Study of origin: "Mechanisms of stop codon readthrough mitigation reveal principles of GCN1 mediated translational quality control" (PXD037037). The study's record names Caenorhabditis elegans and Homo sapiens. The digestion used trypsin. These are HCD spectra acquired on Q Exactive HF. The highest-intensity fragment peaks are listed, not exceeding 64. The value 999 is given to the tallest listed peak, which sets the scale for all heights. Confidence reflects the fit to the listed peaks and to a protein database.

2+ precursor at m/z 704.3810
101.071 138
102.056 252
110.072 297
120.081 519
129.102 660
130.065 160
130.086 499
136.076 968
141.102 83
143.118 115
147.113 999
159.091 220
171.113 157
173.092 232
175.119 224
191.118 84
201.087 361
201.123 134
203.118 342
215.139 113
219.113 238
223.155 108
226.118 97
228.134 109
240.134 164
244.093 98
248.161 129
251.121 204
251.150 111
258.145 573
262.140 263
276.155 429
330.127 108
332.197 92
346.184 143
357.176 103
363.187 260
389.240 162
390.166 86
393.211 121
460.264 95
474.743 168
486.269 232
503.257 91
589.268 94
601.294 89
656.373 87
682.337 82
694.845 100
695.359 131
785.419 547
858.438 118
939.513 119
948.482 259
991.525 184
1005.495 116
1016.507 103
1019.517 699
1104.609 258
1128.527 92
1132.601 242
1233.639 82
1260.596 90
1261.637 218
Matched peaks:
147.11	y1 +K
276.16	y2 +E
389.24	y3 +I
486.27	b4
656.37	b6 +VA
785.42	b7 +E
393.21	b7++
948.48	b8 +Y
474.74	b8++
1019.52	b9 +A
1132.60	b10 +I
1261.64	b11 +E
129.10	y1-H2O
130.09	y1-NH3
258.15	y2-H2O
1233.64	y11-H2O
991.53	a9
1104.61	a10
143.12	internal VA-CO
171.11	internal VA
173.09	internal AE-CO
201.09	internal AE
215.14	internal TL
102.06	imm(E)
136.08	imm(Y)
Leading candidate: RTLDVAEYAIEK (confidence 99%)
Modified residues: none; Calculated mass: 1406.7405 Da; Error: +4.9 ppm